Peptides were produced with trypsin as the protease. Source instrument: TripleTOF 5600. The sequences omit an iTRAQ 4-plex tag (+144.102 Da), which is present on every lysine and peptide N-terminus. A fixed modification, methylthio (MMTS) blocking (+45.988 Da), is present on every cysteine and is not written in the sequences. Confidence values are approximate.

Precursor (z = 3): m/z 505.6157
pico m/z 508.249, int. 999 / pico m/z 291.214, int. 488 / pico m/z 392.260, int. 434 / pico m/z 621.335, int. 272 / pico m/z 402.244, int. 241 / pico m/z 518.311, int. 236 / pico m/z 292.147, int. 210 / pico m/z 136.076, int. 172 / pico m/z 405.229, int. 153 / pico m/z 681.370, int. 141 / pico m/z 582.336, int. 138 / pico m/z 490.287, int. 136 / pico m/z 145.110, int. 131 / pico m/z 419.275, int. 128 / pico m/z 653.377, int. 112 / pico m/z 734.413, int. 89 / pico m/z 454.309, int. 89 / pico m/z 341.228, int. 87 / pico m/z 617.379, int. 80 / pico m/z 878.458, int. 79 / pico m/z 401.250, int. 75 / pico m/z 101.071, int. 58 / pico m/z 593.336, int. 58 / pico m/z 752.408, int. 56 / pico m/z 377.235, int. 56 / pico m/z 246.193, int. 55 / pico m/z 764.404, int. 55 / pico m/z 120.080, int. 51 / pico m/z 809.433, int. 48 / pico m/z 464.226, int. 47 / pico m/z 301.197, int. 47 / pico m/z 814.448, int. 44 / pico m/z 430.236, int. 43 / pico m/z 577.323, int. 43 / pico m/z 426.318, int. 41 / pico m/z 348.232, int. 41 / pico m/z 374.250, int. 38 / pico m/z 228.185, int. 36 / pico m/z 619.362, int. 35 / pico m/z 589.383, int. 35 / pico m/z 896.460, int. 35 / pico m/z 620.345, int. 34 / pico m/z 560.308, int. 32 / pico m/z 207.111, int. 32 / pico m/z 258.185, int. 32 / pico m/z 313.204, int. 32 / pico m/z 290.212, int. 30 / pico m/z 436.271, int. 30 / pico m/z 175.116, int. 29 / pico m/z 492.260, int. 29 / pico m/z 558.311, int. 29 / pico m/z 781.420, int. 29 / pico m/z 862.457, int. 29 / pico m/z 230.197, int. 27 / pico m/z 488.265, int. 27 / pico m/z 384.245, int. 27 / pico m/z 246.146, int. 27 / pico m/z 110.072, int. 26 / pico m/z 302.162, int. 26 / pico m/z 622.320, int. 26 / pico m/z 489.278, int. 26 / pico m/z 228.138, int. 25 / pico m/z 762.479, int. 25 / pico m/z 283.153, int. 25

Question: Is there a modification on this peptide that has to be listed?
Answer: None.

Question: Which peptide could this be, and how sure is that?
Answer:
* FTDILQAYQK, 99%

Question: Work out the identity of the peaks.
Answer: 508.25: b3 | 291.21: y1 | 621.34: b4 | 402.24: y2-NH3 | 136.08: imm(Y) | 582.34: y3 | 145.11: whole tag | 419.28: y2 | 653.38: y4 | 734.41: b5 | 101.07: imm(Q) | 593.34: a4 | 764.40: y5-NH3 | 120.08: imm(F) | 781.42: y5

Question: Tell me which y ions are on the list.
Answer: y1, y2, y3, y4 and y5.

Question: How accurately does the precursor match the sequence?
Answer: A theoretical m/z of 505.6201 puts the error at -8.7 ppm.